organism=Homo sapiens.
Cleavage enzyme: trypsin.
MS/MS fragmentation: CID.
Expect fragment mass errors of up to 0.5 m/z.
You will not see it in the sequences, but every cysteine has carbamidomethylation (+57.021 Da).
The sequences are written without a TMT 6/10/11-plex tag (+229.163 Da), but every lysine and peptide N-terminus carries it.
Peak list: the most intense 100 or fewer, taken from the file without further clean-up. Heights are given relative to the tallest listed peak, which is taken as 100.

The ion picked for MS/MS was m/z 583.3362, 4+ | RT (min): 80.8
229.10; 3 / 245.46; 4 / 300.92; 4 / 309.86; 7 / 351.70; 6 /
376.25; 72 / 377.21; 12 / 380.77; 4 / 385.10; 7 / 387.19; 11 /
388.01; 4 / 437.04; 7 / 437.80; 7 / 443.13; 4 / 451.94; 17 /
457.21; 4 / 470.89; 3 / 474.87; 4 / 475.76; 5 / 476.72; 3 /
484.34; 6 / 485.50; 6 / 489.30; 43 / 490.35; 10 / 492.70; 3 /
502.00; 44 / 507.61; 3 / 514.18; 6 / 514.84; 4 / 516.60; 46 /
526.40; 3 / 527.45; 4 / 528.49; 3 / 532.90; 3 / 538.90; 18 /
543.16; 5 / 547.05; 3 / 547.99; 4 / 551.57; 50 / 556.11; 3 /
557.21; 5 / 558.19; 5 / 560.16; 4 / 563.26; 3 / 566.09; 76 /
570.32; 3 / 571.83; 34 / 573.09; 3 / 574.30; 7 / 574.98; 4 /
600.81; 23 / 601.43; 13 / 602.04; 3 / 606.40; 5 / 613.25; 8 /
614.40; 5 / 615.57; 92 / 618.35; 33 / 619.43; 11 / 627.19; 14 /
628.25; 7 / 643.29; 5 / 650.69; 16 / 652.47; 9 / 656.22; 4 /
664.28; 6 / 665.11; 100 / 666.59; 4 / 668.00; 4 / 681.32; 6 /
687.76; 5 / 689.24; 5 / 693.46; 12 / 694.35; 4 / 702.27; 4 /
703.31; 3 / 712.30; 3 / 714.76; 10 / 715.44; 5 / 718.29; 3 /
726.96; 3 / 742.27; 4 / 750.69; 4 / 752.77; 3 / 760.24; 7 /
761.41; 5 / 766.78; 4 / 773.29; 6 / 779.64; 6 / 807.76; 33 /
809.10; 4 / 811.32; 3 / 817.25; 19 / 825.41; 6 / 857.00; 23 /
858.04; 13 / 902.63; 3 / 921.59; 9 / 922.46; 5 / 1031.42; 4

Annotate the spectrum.
376.25 -> y1, 377.21 -> y1 isotope, 387.19 -> b5(2+), 451.94 -> b6(2+), 489.30 -> y2 or b2, 502.00 -> y7(2+), 551.57 -> y8(2+), 566.09 -> b8(2+), 600.81 -> y9(2+), 615.57 -> b9(2+), 618.35 -> y3, 619.43 -> y3 isotope, 650.69 -> y10(2+), 665.11 -> b10(2+), 693.46 -> b11(2+), 702.27 -> b4, 714.76 -> y11(2+), 773.29 -> b5, 807.76 -> b13(2+), 857.00 -> b14(2+), 921.59 -> y15(2+) or b15(2+), 1031.42 -> b7

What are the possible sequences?
MQVNAEEVVVGDLVEIK, probability 0.90

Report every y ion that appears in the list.
y1, y3, y7, y8, y9, y10 and y11.

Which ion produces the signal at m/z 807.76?
That's b13(2+) at m/z 807.76, in other words the first 13 residues (MQVNAEEVVVGDL), charge 2+.

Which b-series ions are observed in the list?
b4, b5, b6, b7, b8, b9, b10, b11, b13 and b14.